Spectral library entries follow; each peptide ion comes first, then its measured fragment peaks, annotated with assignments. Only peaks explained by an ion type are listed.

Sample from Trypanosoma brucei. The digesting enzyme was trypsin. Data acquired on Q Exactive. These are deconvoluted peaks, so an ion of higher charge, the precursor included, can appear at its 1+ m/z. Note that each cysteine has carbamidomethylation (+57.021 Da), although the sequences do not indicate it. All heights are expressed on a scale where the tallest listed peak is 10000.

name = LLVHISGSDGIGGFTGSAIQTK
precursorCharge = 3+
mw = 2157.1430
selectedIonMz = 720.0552
110.072|1615 = Imm-H
120.081|9370 = Imm-F
129.103|2183 = y1-H2O+
130.087|1078 = y1-NH3+
147.113|2418 = y1+
199.181|4407 = a2+
227.175|2175 = b2+
248.161|1628 = y2+
358.210|1140 = y3-H2O+
359.192|1504 = y3-NH3+
363.167|894 = int. GGFT
376.220|2260 = y3+
463.303|2239 = b4+
489.304|1360 = y4+
560.340|1088 = y5+
576.389|2302 = b5+
647.371|2137 = y6+
704.396|8438 = y7+
787.427|1447 = y8-H2O+
805.444|7271 = y8+
952.514|1700 = y9+
961.521|1182 = b10-H2O+
979.522|10000 = b10+
1009.534|2568 = y10+
1064.614|1738 = a11+
1066.557|5107 = y11+
1092.606|2927 = b11+
1206.653|3145 = b13+
Match probability: 99%

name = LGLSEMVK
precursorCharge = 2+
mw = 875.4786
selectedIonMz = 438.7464
104.053|1573 = Imm-M
129.102|2898 = y1-H2O+
130.086|1057 = y1-NH3+
143.118|1740 = a2+
147.113|2168 = y1+
171.113|2466 = b2+
246.181|1365 = y2+
348.122|1565 = int. SEM
377.223|1761 = y3+
506.267|789 = y4+
593.298|4792 = y5+
706.380|3113 = y6+
763.403|10000 = y7+
Match probability: 99%

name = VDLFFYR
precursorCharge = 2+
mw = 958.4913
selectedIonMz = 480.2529
120.081|4885 = Imm-F
136.076|1591 = Imm-Y
158.093|621 = y1-NH3+
175.119|4397 = y1+
187.108|2671 = a2+
201.123|991 = int. DL-CO
215.103|3398 = b2+
229.118|968 = int. DL
233.166|1407 = int. LF-CO
261.161|679 = int. LF
283.144|646 = int. FY-CO
295.145|389 = int. FF
311.137|240 = int. FY
321.156|1599 = y2-NH3+
328.186|787 = b3+
338.183|1338 = y2+
376.186|339 = int. DLF
408.227|246 = int. LFF
468.222|942 = y3-NH3+
485.250|6284 = y3+
632.320|10000 = y4+
745.403|9385 = y5+
860.432|8091 = y6+
Match probability: 99%

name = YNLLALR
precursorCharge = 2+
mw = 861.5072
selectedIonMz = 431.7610
136.076|10000 = Imm-Y
157.134|380 = int. LA-CO
158.092|529 = y1-NH3+
175.119|2336 = y1+
185.128|376 = int. LA
250.119|611 = a2+
261.087|1246 = b2-NH3+
271.176|652 = y2-NH3+
278.114|3447 = b2+
288.203|492 = y2+
298.212|270 = int. LLA
342.215|444 = y3-NH3+
359.240|4602 = y3+
391.198|258 = b3+
472.325|4458 = y4+
585.409|6318 = y5+
682.425|1065 = y6-NH3+
699.451|3938 = y6+
Match probability: 99%

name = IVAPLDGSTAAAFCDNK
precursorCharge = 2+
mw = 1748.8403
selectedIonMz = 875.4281
120.081|2205 = Imm-F
129.103|4994 = y1-H2O+
141.102|1059 = int. AP-CO
147.113|1414 = y1+
169.097|2482 = int. AP
183.149|4322 = int. PL-CO
185.165|4862 = a2+
211.143|2883 = int. PL
213.160|7318 = b2+
261.157|630 = y2+
284.196|1095 = b3+
326.172|4063 = int. PLD
383.194|632 = int. PLDG
397.210|1138 = int. APLD
536.213|1714 = y4+
683.283|2634 = y5+
724.827|757 = y14-H2O++
754.323|2506 = y6+
825.363|2277 = y7+
866.430|615 = p-H2O++
896.389|2964 = y8+
997.434|2202 = y9+
1141.494|3857 = y11+
1256.527|4198 = y12+
1466.660|10000 = y14+
1537.693|3975 = y15+
Match probability: 99%

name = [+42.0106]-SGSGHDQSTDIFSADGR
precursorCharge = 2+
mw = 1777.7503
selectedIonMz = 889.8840
101.071|1739 = Imm-Q
110.072|10000 = Imm-H
232.141|7686 = y2+
440.188|3606 = a5+
468.185|3882 = b5+
505.237|2441 = y5+
583.212|4718 = b6+
652.305|2909 = y6+
711.270|1850 = b7+
765.386|3931 = y7+
880.869|2982 = p-H2O++
1014.370|2339 = b10+
1068.500|4851 = y10+
1179.524|1576 = y11-NH3+
1196.553|3986 = y11+
1311.582|3851 = y12+
1448.635|5070 = y13+
Match probability: 99%